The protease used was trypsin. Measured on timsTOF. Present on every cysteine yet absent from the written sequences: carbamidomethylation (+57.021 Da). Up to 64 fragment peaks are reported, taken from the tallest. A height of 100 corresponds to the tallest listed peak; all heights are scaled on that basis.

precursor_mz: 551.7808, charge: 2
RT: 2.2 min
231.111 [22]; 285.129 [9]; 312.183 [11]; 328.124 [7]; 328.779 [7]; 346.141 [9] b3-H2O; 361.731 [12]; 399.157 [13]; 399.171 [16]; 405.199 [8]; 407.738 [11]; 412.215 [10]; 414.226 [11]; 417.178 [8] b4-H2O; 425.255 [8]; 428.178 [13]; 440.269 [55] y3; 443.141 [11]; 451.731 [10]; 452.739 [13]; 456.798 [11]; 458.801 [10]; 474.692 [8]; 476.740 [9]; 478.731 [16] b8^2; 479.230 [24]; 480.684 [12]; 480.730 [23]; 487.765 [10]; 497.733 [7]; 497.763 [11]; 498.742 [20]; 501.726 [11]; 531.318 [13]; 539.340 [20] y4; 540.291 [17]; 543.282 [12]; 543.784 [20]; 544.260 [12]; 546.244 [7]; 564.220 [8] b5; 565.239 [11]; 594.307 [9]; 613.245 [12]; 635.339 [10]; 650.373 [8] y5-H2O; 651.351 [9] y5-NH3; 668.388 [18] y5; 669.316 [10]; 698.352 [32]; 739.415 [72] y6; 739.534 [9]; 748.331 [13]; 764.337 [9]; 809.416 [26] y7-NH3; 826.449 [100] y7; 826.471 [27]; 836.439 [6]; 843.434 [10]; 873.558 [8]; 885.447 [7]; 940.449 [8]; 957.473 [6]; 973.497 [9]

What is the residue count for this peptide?
Length: 9 residues.

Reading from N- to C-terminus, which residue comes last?
The residue is lysine (K).

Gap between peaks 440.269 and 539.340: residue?
Here the gap is 99.071, a match for valine (V) with its residue mass of 99.068.

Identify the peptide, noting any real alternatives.
  EFSAEVHRK 99%